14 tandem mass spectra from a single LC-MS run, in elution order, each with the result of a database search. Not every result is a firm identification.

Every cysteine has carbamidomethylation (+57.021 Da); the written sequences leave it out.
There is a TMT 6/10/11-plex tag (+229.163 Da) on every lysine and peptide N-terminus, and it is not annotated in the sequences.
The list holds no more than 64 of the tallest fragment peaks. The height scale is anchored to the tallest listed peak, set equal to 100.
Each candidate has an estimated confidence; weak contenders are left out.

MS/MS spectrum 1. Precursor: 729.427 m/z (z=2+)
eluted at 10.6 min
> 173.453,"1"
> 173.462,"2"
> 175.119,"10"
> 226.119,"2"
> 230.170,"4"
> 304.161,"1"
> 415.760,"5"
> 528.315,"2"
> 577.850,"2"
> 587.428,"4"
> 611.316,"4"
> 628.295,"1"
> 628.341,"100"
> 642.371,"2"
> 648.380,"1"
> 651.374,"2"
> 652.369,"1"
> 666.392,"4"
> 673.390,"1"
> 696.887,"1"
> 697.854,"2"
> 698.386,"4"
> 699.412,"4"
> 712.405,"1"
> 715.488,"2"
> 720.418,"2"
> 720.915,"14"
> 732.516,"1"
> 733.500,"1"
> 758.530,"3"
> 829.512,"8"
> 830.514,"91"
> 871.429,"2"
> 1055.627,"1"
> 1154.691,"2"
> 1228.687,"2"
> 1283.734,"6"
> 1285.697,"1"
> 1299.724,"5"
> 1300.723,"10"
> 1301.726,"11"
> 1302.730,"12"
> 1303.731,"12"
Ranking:
1. KQDPQVER (99%)
Formula: C57[13C]8H110N16[15N]2O19; Explained intensity: 72%; Order not shown by the fragments: P4-Q5
Fragment assignments: {"175.119": "y1", "226.119": "internal PQ", "230.170": "cleaved tag", "304.161": "y2", "528.315": "b5²⁺", "577.850": "b6²⁺", "587.428": "b1", "611.316": "y5-NH3", "628.341": "y5", "642.371": "b7²⁺", "715.488": "b2", "720.418": "prec-H2O²⁺", "720.915": "prec-NH3²⁺", "830.514": "b3", "871.429": "y7", "1055.627": "b5", "1154.691": "b6", "1283.734": "b7"}

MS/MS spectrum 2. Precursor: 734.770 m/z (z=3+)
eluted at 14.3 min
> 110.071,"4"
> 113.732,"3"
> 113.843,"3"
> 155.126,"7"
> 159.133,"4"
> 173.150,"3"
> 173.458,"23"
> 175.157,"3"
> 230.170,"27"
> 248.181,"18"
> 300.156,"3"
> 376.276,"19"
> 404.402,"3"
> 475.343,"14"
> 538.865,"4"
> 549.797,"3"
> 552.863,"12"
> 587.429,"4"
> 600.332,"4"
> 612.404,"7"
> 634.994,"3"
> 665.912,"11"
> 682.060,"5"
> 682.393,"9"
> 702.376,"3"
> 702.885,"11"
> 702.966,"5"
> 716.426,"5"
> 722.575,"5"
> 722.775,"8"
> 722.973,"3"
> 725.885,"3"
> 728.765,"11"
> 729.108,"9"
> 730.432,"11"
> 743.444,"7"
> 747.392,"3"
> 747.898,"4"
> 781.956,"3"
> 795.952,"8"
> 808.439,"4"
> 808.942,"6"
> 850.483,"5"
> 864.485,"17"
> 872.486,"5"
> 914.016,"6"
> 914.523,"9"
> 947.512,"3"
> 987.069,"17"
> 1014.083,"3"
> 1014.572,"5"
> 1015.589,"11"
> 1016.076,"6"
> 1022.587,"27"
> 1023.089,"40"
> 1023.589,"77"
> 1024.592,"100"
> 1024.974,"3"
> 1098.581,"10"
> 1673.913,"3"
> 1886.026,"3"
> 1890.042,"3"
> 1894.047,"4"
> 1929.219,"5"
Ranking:
1. KCKPEEMHVK (99%)
Formula: C86[13C]16H172N20[15N]4O24S2; Explained intensity: 29%; Order not shown by the fragments: C2-K3, P4-E5
Fragment assignments: {"110.071": "imm(H)", "230.170": "cleaved tag", "376.276": "y1", "475.343": "y2", "549.797": "y7²⁺", "552.863": "b3²⁺", "587.429": "b1", "612.404": "y3", "665.912": "b5²⁺", "728.765": "prec-H2O³⁺", "730.432": "b6²⁺", "743.444": "y4", "795.952": "b7²⁺", "808.439": "y9²⁺", "808.942": "y9²⁺ 13C", "864.485": "b8²⁺", "872.486": "y5", "914.016": "b9²⁺", "914.523": "b9²⁺ 13C", "1098.581": "y7"}

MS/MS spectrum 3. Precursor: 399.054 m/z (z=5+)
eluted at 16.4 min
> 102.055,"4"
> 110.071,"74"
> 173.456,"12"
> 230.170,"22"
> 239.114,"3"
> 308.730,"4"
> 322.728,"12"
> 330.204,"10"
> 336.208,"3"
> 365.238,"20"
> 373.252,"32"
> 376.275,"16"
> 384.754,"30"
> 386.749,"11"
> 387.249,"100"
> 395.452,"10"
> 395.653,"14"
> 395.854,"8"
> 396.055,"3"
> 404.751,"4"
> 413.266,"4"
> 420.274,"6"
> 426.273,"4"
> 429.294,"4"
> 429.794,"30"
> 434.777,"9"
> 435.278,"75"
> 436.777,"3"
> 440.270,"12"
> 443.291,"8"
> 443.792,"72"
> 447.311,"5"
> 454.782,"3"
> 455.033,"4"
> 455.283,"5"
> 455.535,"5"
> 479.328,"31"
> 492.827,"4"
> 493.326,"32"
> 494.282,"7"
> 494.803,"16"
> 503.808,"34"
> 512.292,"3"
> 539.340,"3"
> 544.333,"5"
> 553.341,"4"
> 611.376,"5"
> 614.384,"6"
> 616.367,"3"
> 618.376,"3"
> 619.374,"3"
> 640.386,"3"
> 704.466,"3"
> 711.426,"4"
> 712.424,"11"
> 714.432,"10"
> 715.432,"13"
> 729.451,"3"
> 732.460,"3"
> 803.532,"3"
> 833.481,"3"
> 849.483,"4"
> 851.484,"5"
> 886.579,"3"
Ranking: none found

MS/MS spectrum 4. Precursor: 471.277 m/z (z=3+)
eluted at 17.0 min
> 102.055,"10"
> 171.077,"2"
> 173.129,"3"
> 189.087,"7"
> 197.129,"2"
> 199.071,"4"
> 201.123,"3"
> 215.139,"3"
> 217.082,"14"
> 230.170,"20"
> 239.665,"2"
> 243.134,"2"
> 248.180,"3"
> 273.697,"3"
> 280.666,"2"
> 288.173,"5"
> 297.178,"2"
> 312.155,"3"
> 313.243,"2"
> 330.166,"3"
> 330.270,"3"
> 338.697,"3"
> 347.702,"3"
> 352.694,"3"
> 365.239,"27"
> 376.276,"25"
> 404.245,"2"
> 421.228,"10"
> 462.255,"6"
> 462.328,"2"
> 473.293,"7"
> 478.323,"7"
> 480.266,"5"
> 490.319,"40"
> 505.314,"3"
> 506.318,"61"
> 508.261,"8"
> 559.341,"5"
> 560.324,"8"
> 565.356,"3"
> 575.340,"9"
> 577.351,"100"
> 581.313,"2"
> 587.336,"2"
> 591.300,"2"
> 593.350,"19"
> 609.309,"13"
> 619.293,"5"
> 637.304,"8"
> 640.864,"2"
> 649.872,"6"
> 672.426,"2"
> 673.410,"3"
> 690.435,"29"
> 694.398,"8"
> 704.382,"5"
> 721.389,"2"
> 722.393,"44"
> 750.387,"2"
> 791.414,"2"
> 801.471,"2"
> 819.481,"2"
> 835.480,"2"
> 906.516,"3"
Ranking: none found

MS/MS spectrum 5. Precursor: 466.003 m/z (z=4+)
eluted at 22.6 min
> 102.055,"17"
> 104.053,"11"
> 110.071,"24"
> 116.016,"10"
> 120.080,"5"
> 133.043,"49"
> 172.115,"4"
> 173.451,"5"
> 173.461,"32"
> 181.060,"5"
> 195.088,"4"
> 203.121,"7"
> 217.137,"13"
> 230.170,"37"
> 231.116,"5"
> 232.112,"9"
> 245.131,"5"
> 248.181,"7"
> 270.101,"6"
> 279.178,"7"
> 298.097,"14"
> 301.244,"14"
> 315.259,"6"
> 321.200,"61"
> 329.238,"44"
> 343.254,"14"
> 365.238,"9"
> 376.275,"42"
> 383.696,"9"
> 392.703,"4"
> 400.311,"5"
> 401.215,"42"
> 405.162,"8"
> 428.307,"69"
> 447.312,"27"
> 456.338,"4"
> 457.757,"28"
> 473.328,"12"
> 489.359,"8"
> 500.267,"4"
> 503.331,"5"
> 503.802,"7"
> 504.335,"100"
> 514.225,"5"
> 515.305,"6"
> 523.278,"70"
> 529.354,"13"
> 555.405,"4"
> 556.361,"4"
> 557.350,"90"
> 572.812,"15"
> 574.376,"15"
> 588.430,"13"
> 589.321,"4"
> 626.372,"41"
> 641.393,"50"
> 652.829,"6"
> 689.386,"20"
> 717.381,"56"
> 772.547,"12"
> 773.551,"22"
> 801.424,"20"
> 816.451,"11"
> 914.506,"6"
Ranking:
1. VVECVMLCHGAK (99%)
Formula: C74[13C]8H139N19[15N]2O21S3; Explained intensity: 78%; Order not shown by the fragments: none
Fragment assignments: {"102.055": "imm(E)", "104.053": "imm(M)", "110.071": "imm(H)", "133.043": "imm(C(cam))", "195.088": "internal HG", "203.121": "internal VM-CO", "217.137": "internal ML-CO", "230.170": "cleaved tag", "231.116": "internal VM", "245.131": "internal ML", "270.101": "internal CH-CO", "298.097": "internal CH", "301.244": "a1", "321.200": "y4²⁺", "329.238": "b1", "376.275": "y1", "392.703": "y5-NH3²⁺", "400.311": "a2", "401.215": "y5²⁺", "405.162": "internal MLC", "428.307": "b2", "447.312": "y2", "457.757": "y6²⁺", "504.335": "y3", "523.278": "y7²⁺", "529.354": "a3", "557.350": "b3", "572.812": "y8²⁺", "641.393": "y4", "652.829": "y9²⁺", "689.386": "a4", "717.381": "b4", "801.424": "y5", "816.451": "b5", "914.506": "y6"}

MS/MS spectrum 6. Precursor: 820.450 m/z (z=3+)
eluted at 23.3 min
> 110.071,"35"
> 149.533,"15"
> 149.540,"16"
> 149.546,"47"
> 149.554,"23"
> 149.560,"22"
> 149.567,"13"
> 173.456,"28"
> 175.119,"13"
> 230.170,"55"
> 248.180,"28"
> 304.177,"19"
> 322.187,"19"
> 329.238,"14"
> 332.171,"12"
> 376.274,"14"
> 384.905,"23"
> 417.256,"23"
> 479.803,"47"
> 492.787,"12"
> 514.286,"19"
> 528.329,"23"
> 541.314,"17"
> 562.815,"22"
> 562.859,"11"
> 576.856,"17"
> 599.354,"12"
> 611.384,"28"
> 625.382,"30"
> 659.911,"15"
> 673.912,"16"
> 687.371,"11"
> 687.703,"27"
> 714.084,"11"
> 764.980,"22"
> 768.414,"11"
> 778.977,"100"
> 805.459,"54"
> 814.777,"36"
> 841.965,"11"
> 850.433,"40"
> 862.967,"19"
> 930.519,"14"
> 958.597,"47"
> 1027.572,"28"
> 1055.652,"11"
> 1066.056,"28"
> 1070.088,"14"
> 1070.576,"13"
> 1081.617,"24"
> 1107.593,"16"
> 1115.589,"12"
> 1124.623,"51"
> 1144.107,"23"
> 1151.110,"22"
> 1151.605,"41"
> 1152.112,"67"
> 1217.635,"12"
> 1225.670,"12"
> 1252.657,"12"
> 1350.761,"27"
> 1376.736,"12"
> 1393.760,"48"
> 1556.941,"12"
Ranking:
1. VFVCDKPESMKEFR (90%)
Formula: C102[13C]12H182N23[15N]3O29S2; Explained intensity: 20%; Order not shown by the fragments: F2-C4, P7-E12
Fragment assignments: {"175.119": "y1", "230.170": "cleaved tag", "304.177": "y2-H2O", "322.187": "y2", "329.238": "b1", "805.459": "y9²⁺", "814.777": "prec-NH3³⁺", "850.433": "b5", "862.967": "y10²⁺", "1066.056": "y13²⁺", "1252.657": "y8"}

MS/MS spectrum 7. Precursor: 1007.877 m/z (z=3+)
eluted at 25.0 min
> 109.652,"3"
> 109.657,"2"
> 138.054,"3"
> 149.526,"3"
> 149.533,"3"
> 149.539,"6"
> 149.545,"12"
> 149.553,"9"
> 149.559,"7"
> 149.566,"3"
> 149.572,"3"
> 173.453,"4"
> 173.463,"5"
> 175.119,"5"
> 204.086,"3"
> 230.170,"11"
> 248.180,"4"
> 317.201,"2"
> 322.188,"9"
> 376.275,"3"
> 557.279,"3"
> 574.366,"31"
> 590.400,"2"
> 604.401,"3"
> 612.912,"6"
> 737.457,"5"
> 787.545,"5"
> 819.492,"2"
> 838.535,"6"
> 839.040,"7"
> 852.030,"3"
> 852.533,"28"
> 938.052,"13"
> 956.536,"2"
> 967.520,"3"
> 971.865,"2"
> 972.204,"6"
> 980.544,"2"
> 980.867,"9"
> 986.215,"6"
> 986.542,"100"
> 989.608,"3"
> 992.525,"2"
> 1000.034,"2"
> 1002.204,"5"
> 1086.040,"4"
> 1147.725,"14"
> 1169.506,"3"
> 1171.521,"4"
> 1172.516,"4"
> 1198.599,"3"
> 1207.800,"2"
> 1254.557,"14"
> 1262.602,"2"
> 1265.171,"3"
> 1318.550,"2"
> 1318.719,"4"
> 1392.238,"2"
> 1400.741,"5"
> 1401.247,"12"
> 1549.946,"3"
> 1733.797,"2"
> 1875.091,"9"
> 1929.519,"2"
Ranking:
1. SLKPLARPPGLDM[Oxidation]PFCNTTEFR (90%)
Formula: C129[13C]8H219N33[15N]2O37S2; Explained intensity: 45%; Order not shown by the fragments: L2-K3, P4-R7, P8-D12, P14-E20
Fragment assignments: {"175.119": "y1", "230.170": "cleaved tag", "317.201": "b1", "322.188": "y2", "604.401": "b7-NH3²⁺", "612.912": "b7²⁺", "787.545": "b3", "852.533": "b12²⁺", "986.542": "prec-CH4SO³⁺", "1002.204": "prec-NH3³⁺", "1171.521": "y9", "1172.516": "y9 13C", "1207.800": "b7-NH3", "1254.557": "y10-CH4SO", "1318.550": "y10", "1733.797": "y15-CH4SO"}

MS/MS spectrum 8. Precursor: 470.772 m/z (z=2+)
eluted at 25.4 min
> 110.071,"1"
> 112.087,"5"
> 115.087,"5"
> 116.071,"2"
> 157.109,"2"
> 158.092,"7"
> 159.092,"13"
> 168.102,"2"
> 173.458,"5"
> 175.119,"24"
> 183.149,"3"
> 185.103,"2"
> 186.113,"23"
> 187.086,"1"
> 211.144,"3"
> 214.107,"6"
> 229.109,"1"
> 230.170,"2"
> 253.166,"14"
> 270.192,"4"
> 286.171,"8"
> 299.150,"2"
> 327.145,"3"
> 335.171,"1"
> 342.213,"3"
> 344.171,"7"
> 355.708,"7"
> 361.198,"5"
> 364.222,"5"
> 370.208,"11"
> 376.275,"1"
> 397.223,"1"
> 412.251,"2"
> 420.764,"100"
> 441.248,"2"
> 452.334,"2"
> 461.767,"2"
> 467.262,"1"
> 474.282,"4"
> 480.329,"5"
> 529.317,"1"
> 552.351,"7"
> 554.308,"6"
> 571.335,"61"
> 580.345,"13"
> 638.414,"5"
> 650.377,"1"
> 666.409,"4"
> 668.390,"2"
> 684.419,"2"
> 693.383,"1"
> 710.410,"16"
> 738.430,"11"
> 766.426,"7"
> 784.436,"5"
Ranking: unknown

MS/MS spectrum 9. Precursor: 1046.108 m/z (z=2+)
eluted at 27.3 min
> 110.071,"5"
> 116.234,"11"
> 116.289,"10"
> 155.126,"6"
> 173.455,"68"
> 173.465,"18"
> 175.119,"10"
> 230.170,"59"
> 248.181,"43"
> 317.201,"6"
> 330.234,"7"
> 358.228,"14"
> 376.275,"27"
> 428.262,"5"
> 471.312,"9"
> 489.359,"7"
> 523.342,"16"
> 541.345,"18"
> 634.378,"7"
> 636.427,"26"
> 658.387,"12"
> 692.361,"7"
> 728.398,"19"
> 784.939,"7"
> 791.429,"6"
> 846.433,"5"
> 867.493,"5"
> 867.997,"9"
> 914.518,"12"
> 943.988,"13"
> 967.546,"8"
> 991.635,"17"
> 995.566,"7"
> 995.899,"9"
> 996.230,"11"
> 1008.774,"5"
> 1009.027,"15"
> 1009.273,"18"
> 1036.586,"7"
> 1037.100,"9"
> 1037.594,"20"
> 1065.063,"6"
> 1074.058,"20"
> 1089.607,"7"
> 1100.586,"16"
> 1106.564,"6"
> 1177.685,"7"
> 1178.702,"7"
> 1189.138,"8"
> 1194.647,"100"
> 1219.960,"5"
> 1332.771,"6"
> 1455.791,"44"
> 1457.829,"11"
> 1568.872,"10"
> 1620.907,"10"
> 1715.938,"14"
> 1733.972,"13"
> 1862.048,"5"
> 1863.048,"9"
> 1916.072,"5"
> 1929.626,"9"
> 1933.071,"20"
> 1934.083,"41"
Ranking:
1. QLYKGEYDIFK (99%)
Formula: C91[13C]12H158N17[15N]3O25; Explained intensity: 40%; Order not shown by the fragments: G5-E6, Y7-D8
Fragment assignments: {"230.170": "cleaved tag", "330.234": "a1", "358.228": "b1", "376.275": "y1", "471.312": "b2", "523.342": "y2", "634.378": "b3", "636.427": "y3", "728.398": "b8²⁺", "784.939": "b9²⁺", "867.493": "y10²⁺", "867.997": "y10²⁺ 13C", "914.518": "y5", "991.635": "b4", "1037.100": "prec-H2O²⁺", "1037.594": "prec-NH3²⁺", "1100.586": "y7", "1177.685": "b6", "1455.791": "b8", "1457.829": "y8", "1568.872": "b9", "1620.907": "y9", "1715.938": "b10", "1733.972": "y10"}

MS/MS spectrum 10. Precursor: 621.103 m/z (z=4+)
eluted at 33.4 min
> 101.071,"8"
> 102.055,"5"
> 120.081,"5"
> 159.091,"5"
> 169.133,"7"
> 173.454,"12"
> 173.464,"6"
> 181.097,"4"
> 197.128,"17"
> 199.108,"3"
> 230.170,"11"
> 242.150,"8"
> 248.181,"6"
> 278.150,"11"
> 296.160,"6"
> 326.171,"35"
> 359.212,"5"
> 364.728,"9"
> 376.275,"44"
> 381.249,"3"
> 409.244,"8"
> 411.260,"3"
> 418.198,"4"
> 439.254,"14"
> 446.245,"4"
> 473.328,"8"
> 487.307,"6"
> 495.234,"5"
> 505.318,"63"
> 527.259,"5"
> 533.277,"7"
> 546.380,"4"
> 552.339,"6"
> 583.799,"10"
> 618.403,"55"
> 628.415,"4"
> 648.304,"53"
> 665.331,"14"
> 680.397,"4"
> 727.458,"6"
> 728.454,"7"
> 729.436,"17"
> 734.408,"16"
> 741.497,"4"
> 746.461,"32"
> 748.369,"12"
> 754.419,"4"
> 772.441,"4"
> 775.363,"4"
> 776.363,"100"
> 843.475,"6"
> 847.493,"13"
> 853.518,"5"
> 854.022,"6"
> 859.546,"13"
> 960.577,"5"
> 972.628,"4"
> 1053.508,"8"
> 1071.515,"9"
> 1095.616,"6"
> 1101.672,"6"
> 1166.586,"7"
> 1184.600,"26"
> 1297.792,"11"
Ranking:
1. ESSDQPPTIPVEILQLEK (99%)
Formula: C105[13C]8H187N23[15N]2O36; Explained intensity: 81%; Order not shown by the fragments: P6-T8, P10-V11
Fragment assignments: {"101.071": "imm(Q)", "102.055": "imm(E)", "169.133": "internal PV-CO", "181.097": "internal PT-H2O", "197.128": "internal PV", "199.108": "internal PT", "230.170": "cleaved tag", "242.150": "internal LQ", "278.150": "internal PPT-H2O", "296.160": "internal PPT", "326.171": "internal PVE", "359.212": "b1", "364.728": "y4-H2O²⁺", "376.275": "y1", "409.244": "internal PPTI", "411.260": "internal TIPV", "439.254": "internal IPVE", "446.245": "b2", "487.307": "y2-H2O", "505.318": "y2", "533.277": "b3", "552.339": "internal PVEIL", "618.403": "y3", "648.304": "b4", "680.397": "internal PVEILQ", "728.454": "y4-H2O", "729.436": "y4-NH3", "746.461": "y4", "748.369": "a5", "776.363": "b5", "853.518": "y13²⁺", "854.022": "y13²⁺ 13C", "859.546": "y5", "972.628": "y6", "1053.508": "b8-H2O", "1071.515": "b8", "1101.672": "y7", "1166.586": "b9-H2O", "1184.600": "b9", "1297.792": "y9"}

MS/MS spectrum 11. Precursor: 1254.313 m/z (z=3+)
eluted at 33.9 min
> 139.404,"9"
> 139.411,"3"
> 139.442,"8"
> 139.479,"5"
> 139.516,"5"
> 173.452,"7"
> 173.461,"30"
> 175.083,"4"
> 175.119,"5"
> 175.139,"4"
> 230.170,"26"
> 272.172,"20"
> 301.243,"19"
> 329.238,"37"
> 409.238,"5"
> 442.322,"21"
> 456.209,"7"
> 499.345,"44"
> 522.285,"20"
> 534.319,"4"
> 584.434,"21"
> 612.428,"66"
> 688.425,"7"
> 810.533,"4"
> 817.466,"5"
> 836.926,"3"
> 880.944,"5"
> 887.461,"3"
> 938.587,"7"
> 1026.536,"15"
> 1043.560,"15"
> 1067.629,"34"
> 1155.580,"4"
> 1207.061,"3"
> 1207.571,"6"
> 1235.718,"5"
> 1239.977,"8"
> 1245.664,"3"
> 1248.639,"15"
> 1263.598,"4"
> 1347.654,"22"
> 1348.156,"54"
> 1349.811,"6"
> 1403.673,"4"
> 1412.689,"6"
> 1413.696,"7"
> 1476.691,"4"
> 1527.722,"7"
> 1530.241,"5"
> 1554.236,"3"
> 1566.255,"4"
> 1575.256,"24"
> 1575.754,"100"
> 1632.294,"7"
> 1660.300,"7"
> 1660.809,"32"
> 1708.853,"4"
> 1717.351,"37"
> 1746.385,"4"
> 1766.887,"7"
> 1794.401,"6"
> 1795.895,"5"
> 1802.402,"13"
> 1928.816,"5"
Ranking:
1. VLGLPTQEPALGTTCYASGWGSIEPEEFLRPR (90%)
Formula: C166[13C]4H263N42[15N]O51S; Explained intensity: 59%; Order not shown by the fragments: P5-T6, P9-A10, G12-S18, G19-E24, P25-E26, F28-R30
Fragment assignments: {"175.119": "y1", "230.170": "cleaved tag", "272.172": "y2", "301.243": "a1", "329.238": "b1", "409.238": "y6²⁺", "442.322": "b2", "456.209": "internal PTQE", "499.345": "b3", "522.285": "y8²⁺", "584.434": "a4", "612.428": "b4", "688.425": "y5", "810.533": "b6", "817.466": "y6", "836.926": "y14²⁺", "938.587": "b7", "1026.536": "y8-NH3", "1043.560": "y8", "1067.629": "b8", "1155.580": "y9-NH3", "1207.061": "y21²⁺", "1207.571": "y21²⁺ 13C", "1235.718": "b10", "1248.639": "prec-NH3³⁺", "1263.598": "y22²⁺", "1347.654": "y24²⁺", "1348.156": "y24²⁺ 13C", "1566.255": "y28-H2O²⁺", "1575.256": "y28²⁺", "1660.300": "y30²⁺"}

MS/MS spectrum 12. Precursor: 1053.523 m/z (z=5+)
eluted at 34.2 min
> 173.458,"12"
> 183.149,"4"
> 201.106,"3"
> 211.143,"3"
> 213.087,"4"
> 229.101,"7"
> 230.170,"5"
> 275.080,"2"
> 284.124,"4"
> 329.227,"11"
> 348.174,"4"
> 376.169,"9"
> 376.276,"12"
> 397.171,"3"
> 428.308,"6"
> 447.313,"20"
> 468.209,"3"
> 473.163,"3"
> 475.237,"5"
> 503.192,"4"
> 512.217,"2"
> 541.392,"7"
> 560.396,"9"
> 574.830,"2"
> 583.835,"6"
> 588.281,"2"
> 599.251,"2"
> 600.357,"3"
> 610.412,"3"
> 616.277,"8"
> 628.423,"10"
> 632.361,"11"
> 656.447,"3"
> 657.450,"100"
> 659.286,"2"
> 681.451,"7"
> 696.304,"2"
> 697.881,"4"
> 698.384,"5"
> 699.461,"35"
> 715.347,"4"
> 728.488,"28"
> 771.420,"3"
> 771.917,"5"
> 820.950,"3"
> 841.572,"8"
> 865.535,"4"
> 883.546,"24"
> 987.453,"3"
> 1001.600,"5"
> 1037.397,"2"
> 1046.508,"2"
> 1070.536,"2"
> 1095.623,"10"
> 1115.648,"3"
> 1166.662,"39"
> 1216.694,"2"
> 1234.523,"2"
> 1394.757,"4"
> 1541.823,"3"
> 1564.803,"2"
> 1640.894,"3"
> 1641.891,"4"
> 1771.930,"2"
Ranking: no confident match

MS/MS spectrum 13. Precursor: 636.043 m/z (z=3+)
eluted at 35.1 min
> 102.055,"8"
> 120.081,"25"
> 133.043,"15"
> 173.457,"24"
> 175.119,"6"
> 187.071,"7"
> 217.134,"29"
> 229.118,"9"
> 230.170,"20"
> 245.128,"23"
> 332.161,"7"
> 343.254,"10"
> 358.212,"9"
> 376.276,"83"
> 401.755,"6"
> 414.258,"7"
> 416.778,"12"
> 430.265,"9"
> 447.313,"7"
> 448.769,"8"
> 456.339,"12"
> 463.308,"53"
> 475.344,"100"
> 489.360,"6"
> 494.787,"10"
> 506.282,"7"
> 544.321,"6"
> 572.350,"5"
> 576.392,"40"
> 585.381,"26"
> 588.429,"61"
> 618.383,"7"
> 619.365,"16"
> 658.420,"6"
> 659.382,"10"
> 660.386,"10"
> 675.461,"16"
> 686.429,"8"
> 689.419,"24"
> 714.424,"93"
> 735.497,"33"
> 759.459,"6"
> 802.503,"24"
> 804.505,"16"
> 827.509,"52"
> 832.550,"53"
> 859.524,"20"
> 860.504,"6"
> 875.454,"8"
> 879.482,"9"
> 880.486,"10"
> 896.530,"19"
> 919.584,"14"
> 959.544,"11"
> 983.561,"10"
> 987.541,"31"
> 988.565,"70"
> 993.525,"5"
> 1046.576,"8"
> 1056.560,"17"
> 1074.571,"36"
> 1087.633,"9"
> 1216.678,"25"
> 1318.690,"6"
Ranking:
1. ILEELCSPFIVK (99%)
Formula: C83[13C]8H150N16[15N]2O23S; Explained intensity: 60%; Order not shown by the fragments: none
Fragment assignments: {"102.055": "imm(E)", "120.081": "imm(F)", "133.043": "imm(C(cam))", "217.134": "internal PF-CO", "230.170": "cleaved tag", "245.128": "internal PF", "332.161": "internal SPF", "343.254": "b1", "358.212": "internal PFI", "376.276": "y1", "416.778": "y5²⁺", "456.339": "b2", "475.344": "y2", "585.381": "b3", "588.429": "y3", "686.429": "a4", "714.424": "b4", "735.497": "y4", "827.509": "b5", "832.550": "y5", "919.584": "y6", "959.544": "a6", "987.541": "b6", "1046.576": "a7", "1056.560": "b7-H2O", "1074.571": "b7", "1318.690": "b9"}

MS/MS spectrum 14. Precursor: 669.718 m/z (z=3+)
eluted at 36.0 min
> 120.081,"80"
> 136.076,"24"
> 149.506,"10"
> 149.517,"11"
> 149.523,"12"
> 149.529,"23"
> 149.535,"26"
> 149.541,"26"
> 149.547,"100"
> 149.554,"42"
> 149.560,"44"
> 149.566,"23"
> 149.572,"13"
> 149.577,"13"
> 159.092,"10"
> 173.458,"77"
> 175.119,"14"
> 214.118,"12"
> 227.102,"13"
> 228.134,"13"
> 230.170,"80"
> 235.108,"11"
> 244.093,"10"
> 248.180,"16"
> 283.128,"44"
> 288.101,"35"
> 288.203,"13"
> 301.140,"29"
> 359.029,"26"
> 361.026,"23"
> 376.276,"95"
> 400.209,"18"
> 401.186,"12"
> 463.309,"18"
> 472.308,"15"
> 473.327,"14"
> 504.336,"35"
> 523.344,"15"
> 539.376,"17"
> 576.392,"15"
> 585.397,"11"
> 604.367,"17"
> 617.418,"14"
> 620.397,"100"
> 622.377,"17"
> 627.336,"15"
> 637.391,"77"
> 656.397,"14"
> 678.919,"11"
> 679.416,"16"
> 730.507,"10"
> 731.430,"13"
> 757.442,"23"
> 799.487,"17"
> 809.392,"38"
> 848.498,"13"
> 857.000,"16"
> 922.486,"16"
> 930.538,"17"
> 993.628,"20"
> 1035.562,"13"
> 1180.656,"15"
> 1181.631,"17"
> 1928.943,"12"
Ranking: no peptide assigned

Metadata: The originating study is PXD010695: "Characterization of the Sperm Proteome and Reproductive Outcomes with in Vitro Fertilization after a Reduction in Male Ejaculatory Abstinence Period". Organism: Homo sapiens. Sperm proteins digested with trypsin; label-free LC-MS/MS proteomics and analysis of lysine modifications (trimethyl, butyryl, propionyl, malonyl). The sample: material: sperm from semen; clinical group: normal. Digestion: trypsin. The measurements used Orbitrap Fusion as the mass spectrometer and HCD for fragmentation.